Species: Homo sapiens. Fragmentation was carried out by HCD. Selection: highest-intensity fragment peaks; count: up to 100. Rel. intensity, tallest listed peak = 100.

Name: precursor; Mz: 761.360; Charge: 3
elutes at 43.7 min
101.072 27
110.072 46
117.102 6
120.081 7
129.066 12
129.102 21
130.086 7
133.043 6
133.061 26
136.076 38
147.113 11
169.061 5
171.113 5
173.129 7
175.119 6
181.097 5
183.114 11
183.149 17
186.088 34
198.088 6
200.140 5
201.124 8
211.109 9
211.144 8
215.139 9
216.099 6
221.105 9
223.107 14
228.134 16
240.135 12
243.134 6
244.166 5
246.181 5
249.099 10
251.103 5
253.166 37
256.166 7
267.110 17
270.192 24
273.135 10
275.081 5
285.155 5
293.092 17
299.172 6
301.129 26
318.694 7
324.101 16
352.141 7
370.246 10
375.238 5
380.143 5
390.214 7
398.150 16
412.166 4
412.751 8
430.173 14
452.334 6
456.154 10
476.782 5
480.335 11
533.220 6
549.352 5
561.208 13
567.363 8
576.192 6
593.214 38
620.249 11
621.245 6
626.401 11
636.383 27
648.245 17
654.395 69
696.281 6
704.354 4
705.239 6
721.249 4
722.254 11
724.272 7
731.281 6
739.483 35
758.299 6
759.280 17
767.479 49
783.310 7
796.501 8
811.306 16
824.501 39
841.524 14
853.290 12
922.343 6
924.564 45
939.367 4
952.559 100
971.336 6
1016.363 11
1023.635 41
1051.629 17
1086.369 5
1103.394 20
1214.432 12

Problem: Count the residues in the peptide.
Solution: 19 residues.

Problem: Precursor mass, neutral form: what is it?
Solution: It comes to 2281.058 Da, via (m/z − 1.00728) × 3.

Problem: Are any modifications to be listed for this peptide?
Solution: Yes (carbamidomethylation on C18).

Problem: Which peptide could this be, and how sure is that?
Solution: IRPISSIGQVQSYMEHYC[Carbamidomethyl]N
Assignment confidence: 0.99

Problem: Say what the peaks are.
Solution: {"133.061": "y_1", "293.092": "y_2", "456.154": "y_3", "593.214": "y_4", "722.254": "y_5", "853.290": "y_6", "1016.363": "y_7", "1103.394": "y_8", "758.299": "y_12^2+", "270.192": "b_2", "480.335": "b_4", "567.363": "b_5", "654.395": "b_6", "767.479": "b_7", "824.501": "b_8", "412.751": "b_8^2+", "952.559": "b_9", "476.782": "b_9^2+", "1051.629": "b_10", "275.081": "y_2-H2O", "576.192": "y_4-NH3", "1086.369": "y_8-NH3", "1214.432": "y_9-NH3", "253.166": "b_2-NH3", "175.119": "b_3-H2O^2+", "549.352": "b_5-H2O", "636.383": "b_6-H2O", "318.694": "b_6-H2O^2+", "375.238": "b_7-H2O^2+", "452.334": "a_4", "626.401": "a_6", "739.483": "a_7", "796.501": "a_8", "924.564": "a_9", "1023.635": "a_10", "171.113": "int(IG)", "173.129": "int(IS-CO)", "183.114": "int(IS-H2O)", "183.149": "int(PI-CO)", "186.088": "int(GQ)", "198.088": "int(QS-H2O)", "200.140": "int(QV-CO)", "201.124": "int(IS)", "211.144": "int(PI)", "216.099": "int(QS)", "223.107": "int(SY-CO)", "228.134": "int(QV)", "249.099": "int(EH-H2O)", "251.103": "int(SY)", "267.110": "int(EH)", "273.135": "int(HY-CO)", "285.155": "int(GQV)", "299.172": "int(IGQ)", "301.129": "int(HY)", "324.101": "int(YC[Carbamidomethyl])", "398.150": "int(MEH)", "430.173": "int(EHY)", "101.072": "imm Q", "110.072": "imm H", "133.043": "imm C(cam)", "136.076": "imm Y"}

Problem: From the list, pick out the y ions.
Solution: y1, y2, y3, y4, y5, y6, y7, y8 and y12.

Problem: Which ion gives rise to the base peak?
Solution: At m/z 952.559: b_9, corresponding to the first 9 residues (IRPISSIGQ), charge 1+.

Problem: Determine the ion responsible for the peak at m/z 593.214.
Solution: m/z 593.214: y_4, the last 4 residues (HYCN), charge 1+.

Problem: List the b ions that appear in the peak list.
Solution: b2, b4, b5, b6, b7, b8, b9 and b10.